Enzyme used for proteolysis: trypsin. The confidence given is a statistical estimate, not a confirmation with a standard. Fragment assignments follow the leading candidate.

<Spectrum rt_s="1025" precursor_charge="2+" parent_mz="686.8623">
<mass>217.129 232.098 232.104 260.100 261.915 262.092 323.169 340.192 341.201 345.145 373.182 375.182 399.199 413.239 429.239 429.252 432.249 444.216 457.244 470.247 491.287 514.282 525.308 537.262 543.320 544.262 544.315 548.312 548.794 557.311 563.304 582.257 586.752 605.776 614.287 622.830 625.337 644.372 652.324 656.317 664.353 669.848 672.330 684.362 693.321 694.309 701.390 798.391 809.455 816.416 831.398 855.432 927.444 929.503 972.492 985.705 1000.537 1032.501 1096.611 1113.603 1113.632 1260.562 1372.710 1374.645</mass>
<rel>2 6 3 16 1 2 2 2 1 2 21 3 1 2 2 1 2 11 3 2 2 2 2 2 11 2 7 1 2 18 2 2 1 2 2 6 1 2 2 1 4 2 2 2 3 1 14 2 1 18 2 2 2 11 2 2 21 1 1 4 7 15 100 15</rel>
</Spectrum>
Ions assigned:
mz,ion
1372.710,prec
1000.537,y(10)
373.182,b(3)
557.311,b(5)
816.416,y(8)
260.100,b(2)
701.390,y(7)
929.503,y(9)
543.320,y(5)
1113.632,y(11)
622.830,y(12)^2+
672.330,b(6)
548.794,y(11)-NH3^2+
413.239,internal-IALD
798.391,y(8)-H2O
684.362,y(7)-NH3
644.372,y(6)
927.444,b(9)
429.252,y(4)-NH3
1096.611,y(11)-NH3
548.312,y(11)-H2O^2+
Match: [+57.0215]-AMIALDGTPNKGK
Probability correct: 90%
Other candidates: none close
Precursor mass error: -5.8 ppm
Matched intensity: 67%
Bonds covered: 9 of 12
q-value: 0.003
Order taken from the database: N10-K13